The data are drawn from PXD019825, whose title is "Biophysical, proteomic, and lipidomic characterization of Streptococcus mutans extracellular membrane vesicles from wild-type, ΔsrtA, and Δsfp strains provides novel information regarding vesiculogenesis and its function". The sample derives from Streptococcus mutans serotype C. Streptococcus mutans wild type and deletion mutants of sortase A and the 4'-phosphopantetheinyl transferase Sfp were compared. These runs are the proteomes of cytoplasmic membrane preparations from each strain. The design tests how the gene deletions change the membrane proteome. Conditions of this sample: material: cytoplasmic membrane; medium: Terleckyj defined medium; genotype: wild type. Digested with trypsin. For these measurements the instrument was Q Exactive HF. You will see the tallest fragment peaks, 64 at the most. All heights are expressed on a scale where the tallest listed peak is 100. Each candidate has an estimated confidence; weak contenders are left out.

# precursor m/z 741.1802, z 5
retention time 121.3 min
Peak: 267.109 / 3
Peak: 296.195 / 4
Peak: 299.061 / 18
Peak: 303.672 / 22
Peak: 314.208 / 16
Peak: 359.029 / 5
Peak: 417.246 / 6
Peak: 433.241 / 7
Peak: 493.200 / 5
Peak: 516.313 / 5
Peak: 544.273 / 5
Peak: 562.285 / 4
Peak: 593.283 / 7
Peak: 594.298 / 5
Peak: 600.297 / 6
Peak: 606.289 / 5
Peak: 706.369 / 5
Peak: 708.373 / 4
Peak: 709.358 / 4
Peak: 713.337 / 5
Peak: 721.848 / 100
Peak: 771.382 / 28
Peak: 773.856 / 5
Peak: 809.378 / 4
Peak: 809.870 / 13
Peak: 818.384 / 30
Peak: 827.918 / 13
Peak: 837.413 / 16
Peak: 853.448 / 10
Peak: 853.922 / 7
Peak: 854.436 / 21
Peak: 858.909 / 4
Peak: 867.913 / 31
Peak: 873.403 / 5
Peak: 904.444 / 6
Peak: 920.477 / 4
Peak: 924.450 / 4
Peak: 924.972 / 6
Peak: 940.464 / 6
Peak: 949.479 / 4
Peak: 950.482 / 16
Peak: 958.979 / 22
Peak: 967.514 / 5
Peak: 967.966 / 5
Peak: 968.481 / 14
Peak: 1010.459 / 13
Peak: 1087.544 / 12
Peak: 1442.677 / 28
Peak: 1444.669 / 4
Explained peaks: 433.241: y4; 562.285: y5; 709.358: y6; 837.413: y7; 950.482: y8; 1087.544: y9; 544.273: y9^2; 1442.677: y12; 721.848: y12^2; 771.382: y13^2; 827.918: y14^2; 600.297: b5; 818.384: b15^2; 867.913: b16^2; 924.450: b17^2; 967.966: b18^2; 713.337: y12-NH3^2; 773.856: b14-H2O^2; 809.378: b15-H2O^2; 809.870: b15-NH3^2; 858.909: b16-H2O^2; 958.979: b18-H2O^2; 267.109: int EH; 296.195: int LSI-H2O; 314.208: int LSI; 493.200: int PEEH; 606.289: int PEEHL
Plausible peptides:
1. DKNLEGSDYREGLSAVLSILVPEEHLQFEGQTK - strong, 90%
Modified residues: none
Formula: C162H257N43O56
Monoisotopic mass: 3700.8584 Da
Mass error: +1.7 ppm
Intensity explained: 69%
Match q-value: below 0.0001
Protein's organism: Streptococcus mutans
Observed mass: 3700.865 Da
Residues whose order the peaks leave open: D1-E5, G6-A15, P22-E24, G30-K33